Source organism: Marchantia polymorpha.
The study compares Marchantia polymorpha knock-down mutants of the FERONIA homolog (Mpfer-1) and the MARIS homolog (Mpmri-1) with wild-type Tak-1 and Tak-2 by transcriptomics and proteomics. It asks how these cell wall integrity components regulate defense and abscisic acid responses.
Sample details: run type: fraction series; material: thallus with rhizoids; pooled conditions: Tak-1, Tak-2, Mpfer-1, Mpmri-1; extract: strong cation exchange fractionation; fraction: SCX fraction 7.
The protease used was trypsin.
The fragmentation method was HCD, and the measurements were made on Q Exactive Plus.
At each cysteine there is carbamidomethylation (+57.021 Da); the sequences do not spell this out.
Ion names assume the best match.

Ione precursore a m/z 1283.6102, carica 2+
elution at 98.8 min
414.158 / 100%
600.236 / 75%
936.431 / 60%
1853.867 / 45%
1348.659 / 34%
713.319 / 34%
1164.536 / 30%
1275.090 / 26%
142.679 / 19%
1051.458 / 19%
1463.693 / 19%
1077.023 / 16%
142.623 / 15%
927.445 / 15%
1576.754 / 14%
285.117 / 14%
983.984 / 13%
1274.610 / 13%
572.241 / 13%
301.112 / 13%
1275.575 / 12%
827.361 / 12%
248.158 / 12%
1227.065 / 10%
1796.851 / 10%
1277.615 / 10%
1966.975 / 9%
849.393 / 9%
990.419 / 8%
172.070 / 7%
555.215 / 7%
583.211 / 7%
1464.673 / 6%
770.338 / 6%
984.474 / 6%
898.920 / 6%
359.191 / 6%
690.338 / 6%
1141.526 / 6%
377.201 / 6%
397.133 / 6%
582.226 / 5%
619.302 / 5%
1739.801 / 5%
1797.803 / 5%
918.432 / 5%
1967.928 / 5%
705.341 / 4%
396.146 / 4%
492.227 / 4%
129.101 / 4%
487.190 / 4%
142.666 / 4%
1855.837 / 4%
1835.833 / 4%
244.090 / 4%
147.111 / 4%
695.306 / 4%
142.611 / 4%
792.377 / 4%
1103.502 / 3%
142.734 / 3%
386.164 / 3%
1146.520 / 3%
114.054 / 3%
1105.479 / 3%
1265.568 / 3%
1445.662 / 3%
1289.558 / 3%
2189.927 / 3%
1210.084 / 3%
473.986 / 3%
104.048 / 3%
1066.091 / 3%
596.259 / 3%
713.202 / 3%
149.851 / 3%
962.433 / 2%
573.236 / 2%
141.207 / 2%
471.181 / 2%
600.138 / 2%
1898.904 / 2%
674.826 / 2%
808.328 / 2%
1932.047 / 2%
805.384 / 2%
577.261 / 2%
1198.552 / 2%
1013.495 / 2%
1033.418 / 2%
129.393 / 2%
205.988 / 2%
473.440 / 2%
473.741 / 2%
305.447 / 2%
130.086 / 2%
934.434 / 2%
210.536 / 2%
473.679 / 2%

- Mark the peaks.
  b1 114.054
y1-H2O 129.101
y1-NH3 130.086
y1 147.111
internal-GN 172.070
internal-NE 244.090
y2 248.158
b3 285.117
internal-GNE 301.112
y3-H2O 359.191
y3 377.201
a4 386.164
b4-H2O 396.146
b4-NH3 397.133
b4 414.158
internal-GNEW 487.190
y4 492.227
a5 572.241
b5-H2O 582.226
b5-NH3 583.211
b5 600.236
y13^2+ 674.826
b6-H2O 695.306
y6 705.341
b6 713.319
b7 770.338
y7 792.377
b8 827.361
y8 849.393
y17^2+ 898.920
y9-H2O 918.432
y18^2+ 927.445
y9 936.431
a9 962.433
y19^2+ 983.984
b9 990.419
y10 1051.458
y20^2+ 1077.023
b10 1103.502
y21^2+ 1141.526
y11-H2O 1146.520
y11 1164.536
y22^2+ 1198.552
y23^2+ 1227.065
precursor-H2O^2+ 1274.610
precursor-NH3^2+ 1275.090
y12 1277.615
b12 1289.558
y13 1348.659
y14-H2O 1445.662
y14 1463.693
y15 1576.754
y16 1739.801
y17 1796.851
y18-H2O 1835.833
y18 1853.867
y19 1966.975

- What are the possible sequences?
  1) (+42.01)-AGNEWIGGYLDAILDSGSGRDETK [99%]

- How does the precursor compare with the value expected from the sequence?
  The calculated value is m/z 1283.6064, and the resulting error is +2.9 ppm.